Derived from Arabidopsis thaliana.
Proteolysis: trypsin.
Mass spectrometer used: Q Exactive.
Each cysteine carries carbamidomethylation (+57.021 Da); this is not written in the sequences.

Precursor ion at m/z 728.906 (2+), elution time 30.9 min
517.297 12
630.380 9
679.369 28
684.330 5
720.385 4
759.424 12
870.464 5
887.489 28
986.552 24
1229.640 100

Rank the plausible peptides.
VKDQVQEILEGAK
Posterior probability: 99%
Runners-up: nothing close

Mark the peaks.
y5 517.30, y6 630.38, y12²⁺ 679.37, precursor-NH3²⁺ 720.39, y7 759.42, y8-NH3 870.46, y8 887.49, y9 986.55, y11 1229.64